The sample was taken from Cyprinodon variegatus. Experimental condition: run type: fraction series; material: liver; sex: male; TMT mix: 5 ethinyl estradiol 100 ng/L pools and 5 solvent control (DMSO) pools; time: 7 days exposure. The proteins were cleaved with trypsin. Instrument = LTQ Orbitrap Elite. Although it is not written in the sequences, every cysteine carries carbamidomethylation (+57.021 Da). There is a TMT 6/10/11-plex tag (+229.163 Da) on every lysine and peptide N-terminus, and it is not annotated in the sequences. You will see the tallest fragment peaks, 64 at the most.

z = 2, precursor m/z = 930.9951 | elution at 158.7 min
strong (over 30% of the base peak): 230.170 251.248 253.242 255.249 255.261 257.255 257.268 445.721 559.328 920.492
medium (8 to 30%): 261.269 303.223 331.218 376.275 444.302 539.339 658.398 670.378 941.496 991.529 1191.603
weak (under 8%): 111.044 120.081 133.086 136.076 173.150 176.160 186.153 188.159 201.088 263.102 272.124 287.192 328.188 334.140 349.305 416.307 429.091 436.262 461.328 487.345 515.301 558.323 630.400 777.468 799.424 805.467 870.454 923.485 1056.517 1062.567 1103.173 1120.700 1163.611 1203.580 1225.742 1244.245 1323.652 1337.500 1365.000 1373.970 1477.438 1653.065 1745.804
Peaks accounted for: y1 at 376.28; y2 at 539.34; y3 at 670.38; y4 at 799.42; y5 at 870.45; y6 at 941.50; y7 at 1056.52; b1 at 331.22; b2 at 444.30; b3 at 559.33; b4 at 658.40; b5 at 805.47; b6 at 920.49; b7 at 991.53; b8 at 1062.57; b9 at 1191.60; y6-H2O at 923.49; a1 at 303.22; a2 at 416.31; a4 at 630.40; a5 at 777.47; a9 at 1163.61; internal AAE at 272.12; internal LDV at 328.19; internal FDA at 334.14; imm. F at 120.08; imm. Y at 136.08; tag ion at 230.17
Candidate: TLDVFDAAEMYK
Confidence: 99%
Competing matches: none in contention
Mods: only the fixed ones | Formula: C79[13C]8H135N15[15N]2O25S | Monoisotopic mass: 1859.9745 Da | Mass error: +0.6 ppm | Matched intensity: 37% | Bonds covered: 11 of 11 | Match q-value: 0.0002 | Organism: Cyprinodon variegatus | Measured neutral mass: 1859.976 Da